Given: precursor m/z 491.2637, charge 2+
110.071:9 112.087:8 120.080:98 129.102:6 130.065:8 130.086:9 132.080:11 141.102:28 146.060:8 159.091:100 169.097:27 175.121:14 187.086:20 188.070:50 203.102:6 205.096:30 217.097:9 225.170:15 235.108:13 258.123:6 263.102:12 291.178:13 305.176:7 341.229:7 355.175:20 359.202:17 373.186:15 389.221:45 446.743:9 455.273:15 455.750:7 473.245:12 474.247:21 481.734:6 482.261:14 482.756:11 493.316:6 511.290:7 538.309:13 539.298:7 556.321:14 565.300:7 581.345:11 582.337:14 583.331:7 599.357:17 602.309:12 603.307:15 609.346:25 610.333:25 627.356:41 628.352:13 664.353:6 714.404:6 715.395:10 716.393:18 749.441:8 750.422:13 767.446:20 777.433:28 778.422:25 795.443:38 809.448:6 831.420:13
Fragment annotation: no ion series assigned
Interpretation: unknown
Neutral mass: 980.513 Da

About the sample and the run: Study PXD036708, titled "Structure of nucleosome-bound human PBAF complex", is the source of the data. The analysed material came from Homo sapiens. Structural study of the recombinant 13-subunit human PBAF chromatin remodeling complex bound to an in vitro acetylated nucleosome in the ADP-BeF3 state. Cross-linking mass spectrometry of the PBAF-nucleosome complex supported cryo-EM model building; the three runs are repeat injections of one cross-linked sample. Sample conditions: strain: Expi293F; material: purified recombinant PBAF complex bound to acetylated nucleosome; treatment: DSS cross-linking with ADP-BeF3. Proteins were digested with trypsin. Note that the data were acquired on Q Exactive with HCD fragmentation.